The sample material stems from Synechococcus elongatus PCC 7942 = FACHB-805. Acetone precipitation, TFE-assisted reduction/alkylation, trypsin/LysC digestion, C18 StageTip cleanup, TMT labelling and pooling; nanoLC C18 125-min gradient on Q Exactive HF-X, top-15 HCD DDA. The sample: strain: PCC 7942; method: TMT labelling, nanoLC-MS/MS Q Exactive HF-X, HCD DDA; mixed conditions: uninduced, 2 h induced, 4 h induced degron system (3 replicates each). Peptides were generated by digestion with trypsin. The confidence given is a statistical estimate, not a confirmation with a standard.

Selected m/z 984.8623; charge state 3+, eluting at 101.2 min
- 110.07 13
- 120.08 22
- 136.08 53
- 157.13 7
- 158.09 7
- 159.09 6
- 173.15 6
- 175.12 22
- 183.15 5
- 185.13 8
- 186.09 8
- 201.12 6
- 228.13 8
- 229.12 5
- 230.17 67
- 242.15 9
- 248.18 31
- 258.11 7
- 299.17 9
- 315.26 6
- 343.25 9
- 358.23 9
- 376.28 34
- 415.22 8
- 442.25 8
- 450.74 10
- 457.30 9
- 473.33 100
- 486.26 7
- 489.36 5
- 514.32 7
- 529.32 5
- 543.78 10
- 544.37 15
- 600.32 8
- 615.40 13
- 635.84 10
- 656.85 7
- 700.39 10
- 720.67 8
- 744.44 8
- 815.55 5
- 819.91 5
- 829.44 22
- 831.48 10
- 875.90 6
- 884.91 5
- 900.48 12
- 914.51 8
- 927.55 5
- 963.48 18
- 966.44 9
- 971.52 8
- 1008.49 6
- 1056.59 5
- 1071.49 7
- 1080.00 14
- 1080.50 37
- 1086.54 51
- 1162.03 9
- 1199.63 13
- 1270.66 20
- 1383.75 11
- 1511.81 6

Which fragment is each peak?
376.28 (y1), 473.33 (y2), 544.37 (y3), 615.40 (y4), 744.44 (y5), 831.48 (y6), 358.23 (b1), 457.30 (b2), 514.32 (b3), 700.39 (b4), 829.44 (b5), 900.48 (b6), 971.52 (b7), 1086.54 (b8), 1199.63 (b9), 1270.66 (b10), 1383.75 (b11), 1511.81 (b12), 157.13 (internal-IA-CO), 185.13 (internal-IA), 201.12 (internal-DI-CO), 229.12 (internal-DI), 242.15 (internal-LQ), 258.11 (internal-AAD), 120.08 (imm. F), 136.08 (imm. Y), 159.09 (imm. W), 230.17 (tag ion)

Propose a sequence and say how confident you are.
[TMT6plex]-QVGWEAADIALQFYTAQSEAAPK[TMT6plex] - secure

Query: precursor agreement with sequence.
+7.3 ppm, based on a calculated m/z of 984.8551.

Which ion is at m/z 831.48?
Assignment for m/z 831.48: y6, i.e. the last 6 residues (SEAAPK), charge 1+.